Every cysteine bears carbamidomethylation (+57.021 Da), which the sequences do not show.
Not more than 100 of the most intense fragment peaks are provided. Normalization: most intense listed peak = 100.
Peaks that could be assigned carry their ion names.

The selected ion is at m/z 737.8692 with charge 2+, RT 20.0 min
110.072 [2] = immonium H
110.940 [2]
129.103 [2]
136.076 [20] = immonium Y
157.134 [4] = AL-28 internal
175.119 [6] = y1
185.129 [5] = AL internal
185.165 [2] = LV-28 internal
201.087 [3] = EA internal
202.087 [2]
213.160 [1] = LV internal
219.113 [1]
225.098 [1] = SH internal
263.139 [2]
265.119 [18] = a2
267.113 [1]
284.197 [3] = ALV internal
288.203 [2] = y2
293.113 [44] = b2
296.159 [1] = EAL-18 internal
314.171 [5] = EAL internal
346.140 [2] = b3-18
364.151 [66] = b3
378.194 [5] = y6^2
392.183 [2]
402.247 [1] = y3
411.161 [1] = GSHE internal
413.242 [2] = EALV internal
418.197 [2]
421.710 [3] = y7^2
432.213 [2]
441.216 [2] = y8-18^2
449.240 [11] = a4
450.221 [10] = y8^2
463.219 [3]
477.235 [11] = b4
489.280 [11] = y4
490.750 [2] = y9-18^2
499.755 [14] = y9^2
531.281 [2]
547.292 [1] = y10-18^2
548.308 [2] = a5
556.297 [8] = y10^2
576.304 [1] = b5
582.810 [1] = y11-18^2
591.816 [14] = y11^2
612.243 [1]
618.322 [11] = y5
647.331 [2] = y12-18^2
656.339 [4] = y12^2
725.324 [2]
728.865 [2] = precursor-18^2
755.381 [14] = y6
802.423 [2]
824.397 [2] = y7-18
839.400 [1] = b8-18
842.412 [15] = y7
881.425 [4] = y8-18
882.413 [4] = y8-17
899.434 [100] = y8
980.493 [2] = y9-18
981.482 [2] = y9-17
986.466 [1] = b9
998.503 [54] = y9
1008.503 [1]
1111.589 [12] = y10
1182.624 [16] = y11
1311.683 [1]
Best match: YEALVGSHESNIR (confidence 99%)
Modifications: none
Theoretical neutral mass: 1473.7212 Da
Precursor mass error: +1.8 ppm
Share of listed intensity explained: 95%
Bond coverage: 12 of 12
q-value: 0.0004
Stretches of unproven order: none

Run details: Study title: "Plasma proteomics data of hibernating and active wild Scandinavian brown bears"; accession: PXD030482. Taxon: Ursus arctos arctos. Proteins were digested with trypsin. Instrument = Q Exactive HF; fragmentation = HCD.